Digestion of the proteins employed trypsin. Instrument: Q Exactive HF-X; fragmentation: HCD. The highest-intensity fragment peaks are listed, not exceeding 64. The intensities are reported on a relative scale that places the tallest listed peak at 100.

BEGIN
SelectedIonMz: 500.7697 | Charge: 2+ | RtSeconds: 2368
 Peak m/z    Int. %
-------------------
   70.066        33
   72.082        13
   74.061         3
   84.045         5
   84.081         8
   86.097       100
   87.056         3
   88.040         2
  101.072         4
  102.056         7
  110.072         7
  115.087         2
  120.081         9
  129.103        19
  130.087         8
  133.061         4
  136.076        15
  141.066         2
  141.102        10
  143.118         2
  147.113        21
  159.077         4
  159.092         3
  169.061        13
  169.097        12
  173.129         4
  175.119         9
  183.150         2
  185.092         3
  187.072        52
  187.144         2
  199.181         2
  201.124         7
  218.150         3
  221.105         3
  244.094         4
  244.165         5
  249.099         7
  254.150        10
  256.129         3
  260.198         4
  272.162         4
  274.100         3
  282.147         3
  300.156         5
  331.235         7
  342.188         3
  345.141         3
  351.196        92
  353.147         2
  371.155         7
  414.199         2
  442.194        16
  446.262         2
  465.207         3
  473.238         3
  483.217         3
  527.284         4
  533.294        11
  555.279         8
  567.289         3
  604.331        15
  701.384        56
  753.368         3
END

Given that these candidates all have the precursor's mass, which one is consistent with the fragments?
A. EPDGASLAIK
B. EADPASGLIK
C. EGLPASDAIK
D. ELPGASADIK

C, EGLPASDAIK. Tally of matched b and y ions: 3 for A, 2 for B, 11 for C and 6 for D.

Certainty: firm, 99%
Ion assignments: 70.066 is imm P, 84.045 is imm E-H2O, 84.081 is imm K-NH3, 86.097 is imm L/I, 88.040 is imm D, 102.056 is a1, 129.103 is y1-H2O, 130.087 is y1-NH3, 141.102 is int PA-CO, 147.113 is y1, 159.077 is a2, 169.061 is b2-H2O, 169.097 is int PA, 187.072 is b2, 256.129 is int PAS, 260.198 is y2, 272.162 is a3, 282.147 is b3-H2O, 300.156 is b3, 331.235 is y3, 342.188 is y7-H2O²⁺, 345.141 is int ASDA, 351.196 is y7²⁺, 371.155 is int PASD, 442.194 is int PASDA, 446.262 is y4, 527.284 is a6, 533.294 is y5, 555.279 is b6, 604.331 is y6, 701.384 is y7